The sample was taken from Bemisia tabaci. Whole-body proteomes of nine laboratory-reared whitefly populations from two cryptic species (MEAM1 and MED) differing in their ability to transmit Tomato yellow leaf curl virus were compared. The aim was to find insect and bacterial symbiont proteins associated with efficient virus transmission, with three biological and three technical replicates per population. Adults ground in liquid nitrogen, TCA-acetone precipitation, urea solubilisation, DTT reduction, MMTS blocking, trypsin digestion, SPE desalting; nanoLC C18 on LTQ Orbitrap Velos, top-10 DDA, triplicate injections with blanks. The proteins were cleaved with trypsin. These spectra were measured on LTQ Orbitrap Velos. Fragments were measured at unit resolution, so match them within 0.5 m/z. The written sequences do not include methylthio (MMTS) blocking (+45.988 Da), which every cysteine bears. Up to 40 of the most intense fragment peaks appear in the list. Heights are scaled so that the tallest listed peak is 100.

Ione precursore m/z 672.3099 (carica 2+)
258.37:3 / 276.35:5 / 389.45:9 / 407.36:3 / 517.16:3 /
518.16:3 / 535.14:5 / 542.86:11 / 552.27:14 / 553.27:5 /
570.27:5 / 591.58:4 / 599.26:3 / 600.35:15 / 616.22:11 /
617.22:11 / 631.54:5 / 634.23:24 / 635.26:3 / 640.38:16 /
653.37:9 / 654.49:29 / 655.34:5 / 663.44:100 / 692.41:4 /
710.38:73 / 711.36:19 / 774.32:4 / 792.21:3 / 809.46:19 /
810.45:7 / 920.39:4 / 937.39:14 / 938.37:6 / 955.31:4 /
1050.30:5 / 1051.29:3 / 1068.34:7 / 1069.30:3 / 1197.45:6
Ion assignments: 663.44 p-H2O^2; 710.38 y_6; 634.23 b_6; 809.46 y_7; 711.36 y_6+i; 600.35 y_10^2; 552.27 y_4; 937.39 b_9-H2O or y_8; 616.22 b_6-H2O; 542.86 y_9^2; 653.37 y_5; 1068.34 b_10; 810.45 y_7+i; 1197.45 b_11; 276.35 y_2; 1050.30 b_10-H2O; 553.27 y_4+i; 535.14 b_5; 955.31 b_9; 774.32 b_8-H2O; 692.41 y_6-H2O; 920.39 y_8-NH3; 792.21 b_8; 1051.29 b_10-H2O+i; 517.16 b_5-H2O; 1069.30 b_10+i
Candidates: {"GSDM[+15.9949]QVGTYIEK": 0.99}
Modified residues: oxidation on M4 | Molecular formula: C56H90N14O22S | Monoisotopic mass: 1342.6075 Da | Mass error: -1.7 ppm | Bond coverage: 9 of 11 | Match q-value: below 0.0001 | Protein's organism: Bemisia tabaci | Order not shown by the fragments: G1-S2, M4-Q5